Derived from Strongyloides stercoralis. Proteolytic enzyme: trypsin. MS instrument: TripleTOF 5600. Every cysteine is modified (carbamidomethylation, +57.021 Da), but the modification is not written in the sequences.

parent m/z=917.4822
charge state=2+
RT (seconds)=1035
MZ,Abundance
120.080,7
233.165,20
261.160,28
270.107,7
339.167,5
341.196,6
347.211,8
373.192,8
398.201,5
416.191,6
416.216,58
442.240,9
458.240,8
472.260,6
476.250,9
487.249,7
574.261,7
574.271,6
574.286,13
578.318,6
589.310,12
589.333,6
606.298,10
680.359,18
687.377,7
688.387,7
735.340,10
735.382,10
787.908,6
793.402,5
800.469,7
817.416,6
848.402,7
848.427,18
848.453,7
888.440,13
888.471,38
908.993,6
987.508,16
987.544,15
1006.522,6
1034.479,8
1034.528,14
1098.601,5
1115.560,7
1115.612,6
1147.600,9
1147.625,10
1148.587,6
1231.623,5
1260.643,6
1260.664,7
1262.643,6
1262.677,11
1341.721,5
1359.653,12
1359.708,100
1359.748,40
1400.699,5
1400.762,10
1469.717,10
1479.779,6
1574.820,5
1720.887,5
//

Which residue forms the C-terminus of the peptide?
K, lysine.

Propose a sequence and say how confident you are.
[Acetyl]-ALQGGHELWLISAPGDK (99%)

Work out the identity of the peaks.
270.107 is int(PGD) | 398.201 is y4-H2O | 416.216 is y4 | 487.249 is y5 | 574.286 is y6 | 606.298 is b6 | 687.377 is y7 | 735.340 is b7 | 848.427 is b8 | 1147.600 is b10 | 1260.664 is b11 | 1479.779 is y14 | 1720.887 is y16

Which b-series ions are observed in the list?
b6, b7, b8, b10 and b11.

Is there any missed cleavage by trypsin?
None were missed.

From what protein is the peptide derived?
V-type proton ATPase subunit C (A0A0K0E6V9), residues 2 to 18.